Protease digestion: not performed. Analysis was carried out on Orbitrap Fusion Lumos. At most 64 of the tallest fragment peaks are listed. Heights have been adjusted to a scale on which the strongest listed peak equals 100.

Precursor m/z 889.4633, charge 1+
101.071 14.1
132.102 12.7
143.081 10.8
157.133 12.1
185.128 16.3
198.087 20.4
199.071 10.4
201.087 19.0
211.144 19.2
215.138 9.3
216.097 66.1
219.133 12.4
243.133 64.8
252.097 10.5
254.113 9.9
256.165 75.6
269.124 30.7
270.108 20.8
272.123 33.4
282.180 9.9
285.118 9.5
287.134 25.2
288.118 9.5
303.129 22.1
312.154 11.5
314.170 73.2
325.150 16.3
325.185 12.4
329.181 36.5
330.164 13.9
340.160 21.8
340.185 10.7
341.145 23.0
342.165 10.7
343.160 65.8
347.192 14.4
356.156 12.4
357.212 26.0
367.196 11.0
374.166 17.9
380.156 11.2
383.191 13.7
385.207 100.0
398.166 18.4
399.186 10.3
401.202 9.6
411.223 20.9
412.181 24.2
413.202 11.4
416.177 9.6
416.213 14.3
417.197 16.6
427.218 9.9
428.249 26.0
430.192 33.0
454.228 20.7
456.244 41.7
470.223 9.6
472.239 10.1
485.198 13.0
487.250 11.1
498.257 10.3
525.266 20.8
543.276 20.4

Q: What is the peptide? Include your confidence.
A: {"AAIEASQSL": 0.95}

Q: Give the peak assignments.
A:
| m/z | ion |
|---|---|
| 101.071 | imm Q |
| 132.102 | y1 |
| 143.081 | b2 |
| 219.133 | y2 |
| 256.165 | b3 |
| 269.124 | ASQ-H2O internal |
| 270.108 | EAS-H2O internal |
| 285.118 | SQS-H2O internal |
| 287.134 | ASQ internal |
| 288.118 | EAS internal |
| 303.129 | SQS internal |
| 314.170 | AIE internal |
| 329.181 | y3-H2O |
| 347.192 | y3 |
| 357.212 | a4 |
| 367.196 | b4-H2O |
| 374.166 | ASQS internal |
| 385.207 | b4 |
| 401.202 | IEAS internal |
| 416.177 | EASQ internal |
| 416.213 | y4-H2O |
| 417.197 | y4-NH3 |
| 428.249 | a5 |
| 456.244 | b5 |
| 487.250 | y5-H2O |
| 525.266 | b6-H2O |
| 543.276 | b6 |

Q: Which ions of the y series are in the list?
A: y1, y2 and y3.

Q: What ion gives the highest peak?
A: The ion at m/z 385.207 is b4, corresponding to the first 4 residues (AAIE), charge 1+.